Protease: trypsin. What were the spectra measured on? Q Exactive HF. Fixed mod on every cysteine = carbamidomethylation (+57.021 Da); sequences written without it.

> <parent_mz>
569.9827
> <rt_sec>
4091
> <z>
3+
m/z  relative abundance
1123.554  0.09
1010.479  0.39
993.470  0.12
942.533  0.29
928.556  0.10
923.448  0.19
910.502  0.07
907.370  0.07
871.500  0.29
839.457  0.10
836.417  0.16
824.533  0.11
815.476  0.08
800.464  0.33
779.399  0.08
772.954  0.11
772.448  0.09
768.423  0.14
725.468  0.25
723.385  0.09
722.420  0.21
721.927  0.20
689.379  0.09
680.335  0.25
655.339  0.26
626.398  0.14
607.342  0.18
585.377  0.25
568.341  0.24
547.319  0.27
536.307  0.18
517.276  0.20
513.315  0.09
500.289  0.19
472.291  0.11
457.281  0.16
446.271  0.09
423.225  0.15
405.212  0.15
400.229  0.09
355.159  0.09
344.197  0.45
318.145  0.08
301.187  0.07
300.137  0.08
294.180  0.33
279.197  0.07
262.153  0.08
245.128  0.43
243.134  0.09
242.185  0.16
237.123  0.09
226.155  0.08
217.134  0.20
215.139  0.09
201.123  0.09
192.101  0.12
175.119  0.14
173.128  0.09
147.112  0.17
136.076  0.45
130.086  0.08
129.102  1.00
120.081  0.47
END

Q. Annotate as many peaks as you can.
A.
* 147.11 = y1 +K
* 294.18 = y2 +F
* 423.23 = y3 +E
* 536.31 = y4 +L
* 607.34 = y5 +A
* 836.42 = y7 +ND
* 923.45 = y8 +S
* 1010.48 = y9 +S
* 1123.55 = y10 +I
* 242.19 = b2 +LK
* 585.38 = b5 +PFV
* 129.10 = y1-H2O
* 130.09 = y1-NH3
* 405.21 = y3-H2O
* 993.47 = y9-NH3
* 568.34 = b5-NH3
* 344.20 = int(PFV)
* 457.28 = int(PFVI)
* 472.29 = int(KPFV)
* 120.08 = imm. F

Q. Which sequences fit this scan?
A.
* LKPFVISSNDALEFK (confidence 0.99)

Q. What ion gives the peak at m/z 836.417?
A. m/z 836.417 is assigned as y7, that is, the last 7 residues (NDALEFK), charge 1+.